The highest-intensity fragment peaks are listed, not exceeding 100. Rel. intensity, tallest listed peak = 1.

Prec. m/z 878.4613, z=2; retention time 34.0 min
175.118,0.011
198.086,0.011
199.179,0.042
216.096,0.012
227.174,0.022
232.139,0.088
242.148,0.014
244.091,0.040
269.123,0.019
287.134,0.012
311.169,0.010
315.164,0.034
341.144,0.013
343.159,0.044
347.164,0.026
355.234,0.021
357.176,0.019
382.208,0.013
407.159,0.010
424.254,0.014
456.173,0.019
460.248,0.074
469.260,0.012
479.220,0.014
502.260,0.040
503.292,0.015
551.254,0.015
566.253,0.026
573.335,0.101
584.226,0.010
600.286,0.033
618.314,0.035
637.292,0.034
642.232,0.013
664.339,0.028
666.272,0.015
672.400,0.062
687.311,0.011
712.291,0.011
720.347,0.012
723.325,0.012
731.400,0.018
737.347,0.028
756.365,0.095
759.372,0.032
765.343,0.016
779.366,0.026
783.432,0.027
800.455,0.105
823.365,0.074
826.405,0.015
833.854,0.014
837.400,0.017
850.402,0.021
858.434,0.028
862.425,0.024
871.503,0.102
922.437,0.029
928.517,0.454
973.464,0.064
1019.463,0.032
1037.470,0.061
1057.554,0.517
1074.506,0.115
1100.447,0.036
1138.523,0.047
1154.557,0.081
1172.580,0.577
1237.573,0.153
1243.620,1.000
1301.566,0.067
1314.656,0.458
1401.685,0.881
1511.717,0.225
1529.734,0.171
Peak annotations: {"175.118": "y_1 +R", "232.139": "y_2 +G", "347.164": "y_3 +D", "460.248": "y_4 +L", "573.335": "y_5 +I", "672.400": "y_6 +V", "800.455": "y_7 +Q", "871.503": "y_8 +A", "928.517": "y_9 +G", "1057.554": "y_10 +E", "1172.580": "y_11 +D", "1243.620": "y_12 +A", "1314.656": "y_13 +A", "1401.685": "y_14 +S", "1529.734": "y_15 +Q", "227.174": "b_2 +LI", "355.234": "b_3 +Q", "783.432": "y_7-NH3", "1154.557": "y_11-H2O", "1511.717": "y_15-H2O", "756.365": "y_15-H2O²⁺", "424.254": "b_4-H2O", "199.179": "a_2", "198.086": "internal QS-H2O", "216.096": "internal QS", "242.148": "internal IQ", "269.123": "internal QSA-H2O", "287.134": "internal QSA"}
Best match: LIQSAADEGAQVILDGR (99%)
PTMs: none
Elemental formula: C74H126N22O27
Backbone bonds with an ion: 15 of 16
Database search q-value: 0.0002
Measured neutral mass: 1754.908 Da

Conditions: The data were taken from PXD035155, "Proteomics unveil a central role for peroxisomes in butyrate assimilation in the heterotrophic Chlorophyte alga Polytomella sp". The biological source of the sample is Polytomella sp. SAG 198.80. Sample conditions: strain: SAG 198.80; material: cells; medium: HAP medium with acetate (1 gC/L); time: exponential growth phase. The sample was digested using trypsin. MS/MS acquired on Q Exactive HF.